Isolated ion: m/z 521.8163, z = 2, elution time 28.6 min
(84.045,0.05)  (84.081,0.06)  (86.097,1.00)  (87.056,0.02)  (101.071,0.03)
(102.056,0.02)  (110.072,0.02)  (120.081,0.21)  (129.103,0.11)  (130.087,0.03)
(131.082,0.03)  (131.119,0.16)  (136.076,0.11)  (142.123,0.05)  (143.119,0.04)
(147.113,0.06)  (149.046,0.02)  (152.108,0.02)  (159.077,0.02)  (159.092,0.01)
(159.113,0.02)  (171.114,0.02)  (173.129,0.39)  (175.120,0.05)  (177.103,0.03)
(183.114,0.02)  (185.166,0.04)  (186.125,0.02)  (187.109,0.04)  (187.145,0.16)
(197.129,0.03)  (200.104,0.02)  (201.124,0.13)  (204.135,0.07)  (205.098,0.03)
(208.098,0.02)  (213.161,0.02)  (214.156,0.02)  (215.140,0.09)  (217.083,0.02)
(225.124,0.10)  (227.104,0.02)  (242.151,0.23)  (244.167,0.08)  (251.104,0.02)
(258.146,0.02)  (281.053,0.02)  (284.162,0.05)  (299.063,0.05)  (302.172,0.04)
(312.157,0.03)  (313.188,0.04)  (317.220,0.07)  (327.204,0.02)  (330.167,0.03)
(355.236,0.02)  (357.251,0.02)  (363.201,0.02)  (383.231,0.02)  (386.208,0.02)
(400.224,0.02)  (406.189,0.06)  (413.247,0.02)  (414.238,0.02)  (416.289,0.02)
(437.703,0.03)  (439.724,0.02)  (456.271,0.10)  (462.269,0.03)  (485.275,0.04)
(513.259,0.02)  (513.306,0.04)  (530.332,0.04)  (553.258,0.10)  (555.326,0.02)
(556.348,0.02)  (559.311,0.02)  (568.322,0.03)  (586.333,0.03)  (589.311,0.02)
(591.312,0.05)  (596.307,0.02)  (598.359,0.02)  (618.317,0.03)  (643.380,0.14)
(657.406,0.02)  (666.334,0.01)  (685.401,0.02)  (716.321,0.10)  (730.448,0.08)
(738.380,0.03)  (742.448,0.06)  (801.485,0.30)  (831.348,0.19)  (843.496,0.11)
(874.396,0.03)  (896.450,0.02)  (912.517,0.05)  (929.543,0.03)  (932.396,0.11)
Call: IQASINVIGK
Confidence: 99%
Other possibilities: none
PTMs: none | Chemical formula: C46H83N13O14 | Calculated monoisotopic mass: 1041.6182 Da | Precursor mass error: -0.2 ppm | Backbone bonds with an ion: 9 of 9 | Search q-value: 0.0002 | Residues the ladder does not order: none
Peaks accounted for:
| m/z | ion |
|---|---|
| 84.045 | immonium Q-NH3 |
| 84.081 | immonium K-NH3 |
| 86.097 | immonium L/I |
| 87.056 | immonium N |
| 101.071 | immonium Q |
| 129.103 | y1-H2O |
| 130.087 | y1-NH3 |
| 147.113 | y1 |
| 186.125 | y2-H2O |
| 187.109 | y2-NH3 |
| 204.135 | y2 |
| 214.156 | a2 |
| 225.124 | b2-NH3 |
| 242.151 | b2 |
| 313.188 | b3 |
| 317.220 | y3 |
| 327.204 | internal INV |
| 386.208 | internal ASIN |
| 400.224 | b4 |
| 414.238 | internal SINV |
| 416.289 | y4 |
| 456.271 | y9-H2O 2+ |
| 513.306 | b5 |
| 530.332 | y5 |
| 730.448 | y7 |
| 801.485 | y8 |
| 912.517 | y9-NH3 |
| 929.543 | y9 |
Apparently also in the isolation window: SLTVSAQLPK/2 at m/z 522.31, with b2 201.124, y2 244.167, b3 302.172, y3 357.251, y5 556.348, b6 559.311, y6 643.380, y7 742.448, y8 843.496

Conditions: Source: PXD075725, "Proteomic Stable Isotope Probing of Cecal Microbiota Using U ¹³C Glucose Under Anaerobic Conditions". Sample conditions: organism: mouse cecal microbiota; treatment: 100% U-13C glucose labelling; medium: deoxygenated M9 medium with 0.3 g/L sodium thioglycolate; setting: anaerobic incubation. Enzyme used for proteolysis: trypsin. The fragmentation method was HCD, and the measurements were made on Orbitrap Fusion Lumos.